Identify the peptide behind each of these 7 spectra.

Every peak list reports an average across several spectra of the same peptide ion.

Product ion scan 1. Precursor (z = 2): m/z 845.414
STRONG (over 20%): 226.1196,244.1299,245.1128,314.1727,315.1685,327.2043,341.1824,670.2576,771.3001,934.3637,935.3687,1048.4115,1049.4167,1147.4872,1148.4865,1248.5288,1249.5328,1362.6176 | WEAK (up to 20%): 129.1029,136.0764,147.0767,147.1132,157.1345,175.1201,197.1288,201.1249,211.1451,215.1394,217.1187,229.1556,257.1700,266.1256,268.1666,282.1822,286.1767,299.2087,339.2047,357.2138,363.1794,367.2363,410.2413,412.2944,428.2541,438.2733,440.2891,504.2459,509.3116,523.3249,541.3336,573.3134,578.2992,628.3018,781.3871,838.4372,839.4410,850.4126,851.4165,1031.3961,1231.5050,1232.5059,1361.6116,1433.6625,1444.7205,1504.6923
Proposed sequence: ALAAITVNYTPCGHCR
Confidence in the match: 0.90
Chemical formula: C72H116N22O21S2
Fragment matches:
327.2043: b4
157.1345: a2
299.2087: a4
136.0764: Y immonium
1232.5059: y11-H2O
412.2944: a5
175.1201: y1
523.3249: b6-H2O
440.2891: b5
541.3336: b6

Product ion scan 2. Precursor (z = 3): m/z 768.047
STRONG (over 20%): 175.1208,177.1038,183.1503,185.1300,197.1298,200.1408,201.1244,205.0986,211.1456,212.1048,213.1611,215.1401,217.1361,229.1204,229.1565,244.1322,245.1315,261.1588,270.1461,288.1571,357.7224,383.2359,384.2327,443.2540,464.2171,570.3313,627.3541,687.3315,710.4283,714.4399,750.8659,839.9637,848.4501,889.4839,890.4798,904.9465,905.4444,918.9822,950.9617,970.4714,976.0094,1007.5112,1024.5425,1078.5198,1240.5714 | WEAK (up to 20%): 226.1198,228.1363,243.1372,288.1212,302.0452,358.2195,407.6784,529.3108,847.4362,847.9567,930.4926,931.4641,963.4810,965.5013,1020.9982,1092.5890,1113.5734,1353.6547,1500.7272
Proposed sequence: SSILDATIF(deam)LADKNDFAAM(ox)NK
Confidence in the match: 0.90
Chemical formula: C101H160N24O35S
Fragment matches:
270.1461: b3-H2O
261.1588: y2
288.1571: b3
244.1322: y2-NH3
1240.5714: y11
1078.5198: b20²⁺
1353.6547: y12

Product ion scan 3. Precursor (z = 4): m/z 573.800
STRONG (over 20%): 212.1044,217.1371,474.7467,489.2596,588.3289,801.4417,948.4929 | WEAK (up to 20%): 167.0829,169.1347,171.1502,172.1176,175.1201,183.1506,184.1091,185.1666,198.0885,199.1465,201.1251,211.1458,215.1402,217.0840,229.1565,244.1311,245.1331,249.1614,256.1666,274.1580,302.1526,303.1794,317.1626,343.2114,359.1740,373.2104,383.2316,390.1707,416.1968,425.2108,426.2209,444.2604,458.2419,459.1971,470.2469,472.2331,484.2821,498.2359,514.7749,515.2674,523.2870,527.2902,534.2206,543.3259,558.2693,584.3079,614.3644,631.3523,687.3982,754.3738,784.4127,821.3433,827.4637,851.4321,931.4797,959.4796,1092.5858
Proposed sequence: AEGGVVAVFANNAPAFYAVTPAR
Confidence in the match: 0.90
Chemical formula: C105H158N28O30
Fragment matches:
489.2596: y9-H2O²⁺
175.1201: y1
614.3644: y6
444.2604: y4
1092.5858: y10
543.3259: y5
343.2114: y3
931.4797: y18-NH3²⁺
584.3079: b7

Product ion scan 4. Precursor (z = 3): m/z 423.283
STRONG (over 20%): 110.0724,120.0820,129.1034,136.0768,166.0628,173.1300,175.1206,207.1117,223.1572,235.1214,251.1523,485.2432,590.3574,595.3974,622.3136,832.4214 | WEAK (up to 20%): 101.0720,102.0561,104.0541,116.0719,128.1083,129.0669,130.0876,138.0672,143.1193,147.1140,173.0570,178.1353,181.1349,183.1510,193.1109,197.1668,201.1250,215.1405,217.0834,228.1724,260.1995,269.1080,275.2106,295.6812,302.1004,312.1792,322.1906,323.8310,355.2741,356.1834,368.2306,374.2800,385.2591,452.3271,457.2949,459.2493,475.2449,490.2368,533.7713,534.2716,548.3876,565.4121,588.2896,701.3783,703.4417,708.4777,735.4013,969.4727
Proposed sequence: KIIPLLSEVKK
Confidence in the match: 0.90
Chemical formula: C60H110N14O15
Fragment matches:
129.1034: y1-H2O
590.3574: y5
565.4121: b5
147.1140: y1
102.0561: E immonium
452.3271: b4
130.0876: y1-NH3
355.2741: b3
703.4417: y6
457.2949: y8²⁺
275.2106: y2
374.2800: y3
295.6812: y5²⁺
548.3876: b5-NH3

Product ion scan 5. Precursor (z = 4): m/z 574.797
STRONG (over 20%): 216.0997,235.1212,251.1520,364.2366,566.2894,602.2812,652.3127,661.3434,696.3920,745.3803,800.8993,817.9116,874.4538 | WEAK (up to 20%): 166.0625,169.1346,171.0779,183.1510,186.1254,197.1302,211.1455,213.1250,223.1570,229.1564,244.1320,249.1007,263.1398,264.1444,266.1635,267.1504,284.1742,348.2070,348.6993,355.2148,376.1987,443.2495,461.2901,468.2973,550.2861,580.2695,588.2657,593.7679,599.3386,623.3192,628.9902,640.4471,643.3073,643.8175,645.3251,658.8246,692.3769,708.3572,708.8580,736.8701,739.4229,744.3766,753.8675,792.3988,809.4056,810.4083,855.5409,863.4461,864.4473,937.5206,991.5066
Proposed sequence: TNVPHIFAIGDIVGQPMLAHK + a potassium ion in place of a proton (+37.956 Da) (site open)
Confidence in the match: 0.99
Fragment matches:
602.2812: b11²⁺
216.0997: b2
235.1212: internal PH
817.9116: y15²⁺
696.3920: y6
251.1520: internal HI
874.4538: y16²⁺
652.3127: y12²⁺
661.3434: y18³⁺
800.8993: b15²⁺
628.9902: y17³⁺
736.8701: b14²⁺
658.8246: b12²⁺
348.6993: y6²⁺
468.2973: y4
284.1742: y2
744.3766: y14²⁺
223.1570: internal HI-CO
599.3386: y5
864.4473: y8-NH3
643.8175: y12-H2O²⁺ iso1
708.8580: y13²⁺
267.1504: y2-NH3
169.1346: internal VP-CO
991.5066: y18²⁺
863.4461: b8-NH3
708.3572: b13²⁺
593.7679: b11-NH3²⁺
197.1302: internal VP
266.1635: y2-H2O
550.2861: internal PMLAH
792.3988: b7-NH3
645.3251: b6-NH3
348.2070: internal PHI
643.3073: y12-H2O²⁺
355.2148: y3

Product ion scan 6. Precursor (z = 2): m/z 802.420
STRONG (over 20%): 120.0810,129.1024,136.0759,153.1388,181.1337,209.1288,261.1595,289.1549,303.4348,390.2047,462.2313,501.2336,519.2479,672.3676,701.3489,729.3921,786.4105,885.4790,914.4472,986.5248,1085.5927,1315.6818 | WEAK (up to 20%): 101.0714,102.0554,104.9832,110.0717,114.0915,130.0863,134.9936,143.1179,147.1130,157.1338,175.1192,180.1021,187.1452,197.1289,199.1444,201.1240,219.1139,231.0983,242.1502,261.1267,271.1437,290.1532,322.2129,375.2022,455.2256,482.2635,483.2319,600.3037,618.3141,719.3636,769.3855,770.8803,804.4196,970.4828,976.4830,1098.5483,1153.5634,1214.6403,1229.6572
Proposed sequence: (ac)-VFTEVTVGGPLSNNK
Confidence in the match: 0.99
Chemical formula: C71H114N18O24
Fragment matches:
786.4105: y8
986.5248: y10
261.1595: y2
289.1549: b2
501.2336: b4-H2O
519.2479: b4
885.4790: y9
729.3921: y7
701.3489: b6-H2O
390.2047: b3
129.1024: y1-H2O
1085.5927: y11
120.0810: F immonium
672.3676: y6
1315.6818: y13
462.2313: y4
147.1130: y1
114.0915: a1
618.3141: b5
271.1437: b2-H2O
1214.6403: y12
375.2022: y3
719.3636: b6
1229.6572: b12
201.1240: internal VT
130.0863: y1-NH3
769.3855: y8-NH3
231.0983: internal TE
600.3037: b5-H2O
290.1532: b2 iso1
102.0554: E immonium

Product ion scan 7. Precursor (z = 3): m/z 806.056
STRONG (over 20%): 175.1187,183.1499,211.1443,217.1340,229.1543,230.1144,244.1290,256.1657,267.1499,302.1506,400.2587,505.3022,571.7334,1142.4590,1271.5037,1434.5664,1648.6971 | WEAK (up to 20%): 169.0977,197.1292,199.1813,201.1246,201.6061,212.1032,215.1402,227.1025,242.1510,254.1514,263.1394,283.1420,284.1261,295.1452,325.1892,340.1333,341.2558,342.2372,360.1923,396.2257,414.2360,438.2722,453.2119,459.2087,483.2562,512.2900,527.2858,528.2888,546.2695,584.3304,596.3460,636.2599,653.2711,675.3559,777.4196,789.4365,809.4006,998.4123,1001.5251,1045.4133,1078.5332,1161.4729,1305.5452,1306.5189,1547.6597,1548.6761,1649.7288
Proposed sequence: AALISALQTLYPEC(gsh)AIYDR
Confidence in the match: 0.90
Chemical formula: C105H166N26O35S2
Fragment matches:
1271.5037: y8
256.1657: b3
1434.5664: y9
175.1187: y1
1648.6971: y11
1548.6761: y10 iso1
453.2119: y3
636.2599: y8²⁺
1547.6597: y10
414.2360: internal ALQT
227.1025: y3²⁺
438.2722: b5-H2O
1045.4133: y6

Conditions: The sample is from Escherichia coli. Dissociation method: HCD.